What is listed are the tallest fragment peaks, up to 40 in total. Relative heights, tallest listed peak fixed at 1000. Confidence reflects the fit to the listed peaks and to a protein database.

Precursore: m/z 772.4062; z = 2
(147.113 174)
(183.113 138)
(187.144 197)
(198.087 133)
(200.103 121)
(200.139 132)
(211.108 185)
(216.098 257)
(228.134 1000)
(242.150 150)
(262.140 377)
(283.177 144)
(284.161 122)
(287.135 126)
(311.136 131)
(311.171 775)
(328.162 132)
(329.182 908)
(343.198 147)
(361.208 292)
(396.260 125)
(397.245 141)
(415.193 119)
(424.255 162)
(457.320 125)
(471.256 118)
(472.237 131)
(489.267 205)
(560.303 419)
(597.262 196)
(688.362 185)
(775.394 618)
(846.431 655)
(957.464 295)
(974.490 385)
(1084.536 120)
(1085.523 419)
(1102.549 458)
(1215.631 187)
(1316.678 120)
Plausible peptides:
- LNTLQQASQAQVDK, 99%
Precursor mass error: -1.5 ppm
Intensity explained: 88%
Bonds covered: 12 of 13
Source protein: Importin subunit beta-1 (KPNB1, Q14974)
Measured neutral mass: 1542.798 Da
Residues the ladder does not order: L1-N2
Assignments: {"y1": 147.113, "y2": 262.140, "y3": 361.208, "y4": 489.267, "y5": 560.303, "y6": 688.362, "y7": 775.394, "y8": 846.431, "y9": 974.490, "y10": 1102.549, "y11": 1215.631, "y12": 1316.678, "b2": 228.134, "b3": 329.182, "y3-H2O": 343.198, "y4-H2O": 471.256, "y4-NH3": 472.237, "y9-NH3": 957.464, "y10-H2O": 1084.536, "y10-NH3": 1085.523, "b2-NH3": 211.108, "b3-H2O": 311.171, "b4-H2O": 424.255, "a2": 200.139, "internal NT-H2O": 198.087, "internal QA": 200.103, "internal NT": 216.098, "internal LQ": 242.150, "internal QAS": 287.135, "internal QQA": 328.162, "internal QQAS": 415.193}

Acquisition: organism=Homo sapiens. Peptide fragmentation: HCD.